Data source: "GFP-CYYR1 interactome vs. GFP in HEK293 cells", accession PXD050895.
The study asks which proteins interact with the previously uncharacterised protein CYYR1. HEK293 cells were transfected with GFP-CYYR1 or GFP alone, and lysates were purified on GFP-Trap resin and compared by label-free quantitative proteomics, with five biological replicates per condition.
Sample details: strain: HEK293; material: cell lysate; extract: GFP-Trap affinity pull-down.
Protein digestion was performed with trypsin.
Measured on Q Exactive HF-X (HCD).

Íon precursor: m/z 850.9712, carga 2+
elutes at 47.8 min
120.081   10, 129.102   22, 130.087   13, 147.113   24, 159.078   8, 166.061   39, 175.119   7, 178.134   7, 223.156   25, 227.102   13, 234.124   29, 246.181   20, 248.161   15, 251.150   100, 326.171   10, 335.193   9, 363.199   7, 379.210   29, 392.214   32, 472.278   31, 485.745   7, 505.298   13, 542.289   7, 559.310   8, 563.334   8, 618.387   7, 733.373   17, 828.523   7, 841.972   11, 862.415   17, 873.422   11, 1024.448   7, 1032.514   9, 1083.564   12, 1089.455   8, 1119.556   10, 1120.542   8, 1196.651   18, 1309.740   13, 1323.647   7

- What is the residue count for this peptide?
  Length: 16 residues.

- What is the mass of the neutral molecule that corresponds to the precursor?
  1699.928 Da, obtained as 2 × (m/z − 1.00728).

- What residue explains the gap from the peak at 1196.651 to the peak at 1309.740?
  That is a gap of 113.089, so it matches leucine or isoleucine (L/I) (residue mass 113.084).

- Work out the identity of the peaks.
  129.10 y1-H2O+; 130.09 y1-NH3+; 147.11 y1+; 248.16 y2+; 335.19 y3+; 392.21 y4+; 485.75 b9++; 505.30 y5+; 542.29 b10++; 618.39 y6+; 828.52 y8+; 841.97 precursor-H2O++; 873.42 b8+; 1083.56 b10+; 1196.65 b11+; 1309.74 b12+

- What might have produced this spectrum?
  ALCATRQEPLLIGSTK [high]

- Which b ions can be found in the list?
  b8, b9, b10, b11 and b12.

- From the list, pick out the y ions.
  y1, y2, y3, y4, y5, y6 and y8.